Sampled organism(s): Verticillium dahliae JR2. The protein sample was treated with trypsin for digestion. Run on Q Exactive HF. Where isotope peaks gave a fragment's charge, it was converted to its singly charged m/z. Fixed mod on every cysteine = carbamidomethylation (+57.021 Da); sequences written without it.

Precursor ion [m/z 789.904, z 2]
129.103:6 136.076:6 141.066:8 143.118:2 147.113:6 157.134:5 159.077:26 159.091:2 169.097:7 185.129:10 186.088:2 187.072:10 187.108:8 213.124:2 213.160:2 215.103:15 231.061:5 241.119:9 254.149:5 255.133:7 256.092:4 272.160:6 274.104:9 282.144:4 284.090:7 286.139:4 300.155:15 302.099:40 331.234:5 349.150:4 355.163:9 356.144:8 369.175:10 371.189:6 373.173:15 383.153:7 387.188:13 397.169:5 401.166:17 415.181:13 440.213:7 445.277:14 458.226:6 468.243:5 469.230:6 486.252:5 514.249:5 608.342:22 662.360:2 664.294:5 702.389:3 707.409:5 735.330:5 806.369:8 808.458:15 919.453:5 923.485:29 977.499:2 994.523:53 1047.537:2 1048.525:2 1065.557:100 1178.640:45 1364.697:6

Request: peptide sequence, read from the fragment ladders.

The precursor is at m/z 789.904, its charge is 2+, and its neutral mass is 1577.793 Da.

y ions: C-terminus first, starting mass water plus a proton (19.018):
y1 147.113: +128.095 = K
y3 331.234: +184.121 = possibly A + L/I
y4 445.277: +114.043 = N
y5 608.342: +163.065 = Y
y6 707.409: +99.067 = V
y7 808.458: +101.049 = T
y8 923.485: +115.027 = D
y9 994.523: +71.038 = A
y10 1065.557: +71.034 = A
y11 1178.640: +113.083 = L/I
y13 1364.697: +186.057 = possibly A + D, or E + G
Spacing between the final y ion and MH+: 214.10 = possibly D + V

The b-ion series, read from the N-terminus, with a start of 1.007 (one proton):
b2 215.103: +214.096 = possibly D + V
b 401.166: +186.063 = possibly W, or A + D, or E + G
b 514.249: +113.083 = L/I

Sequence with mass gaps: <gap 214.096><gap 186.063>LAADTVYN<gap 184.121>K. L is written for L/I.

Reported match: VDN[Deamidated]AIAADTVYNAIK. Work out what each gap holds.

214.096 = VD (calculated 214.095)
186.063 = N[Deamidated]A (calculated 186.064)
184.121 = AI (calculated 184.121)
The peptide's calculated mass is 1577.794 Da.

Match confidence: confident
Peak annotations: 147.11 = y1; 331.23 = y3; 445.28 = y4; 608.34 = y5; 707.41 = y6; 808.46 = y7; 923.49 = y8; 994.52 = y9; 1065.56 = y10; 1178.64 = y11; 1364.70 = y13; 215.10 = b2; 401.17 = b4; 514.25 = b5; 129.10 = y1-H2O; 977.50 = y9-NH3; 1047.54 = y10-H2O; 1048.53 = y10-NH3; 383.15 = b4-H2O; 187.11 = a2; 373.17 = a4; 157.13 = int AI-CO; 159.08 = int N[Deamidated]A-CO; 185.13 = int AI; 186.09 = int NA; 187.07 = int N[Deamidated]A; 231.06 = int DN[Deamidated]; 300.16 = int N[Deamidated]AI; 302.10 = int DN[Deamidated]A; 349.15 = int YNA; 371.19 = int N[Deamidated]AIA; 387.19 = int ADTV; 415.18 = int DN[Deamidated]AI; 136.08 = imm Y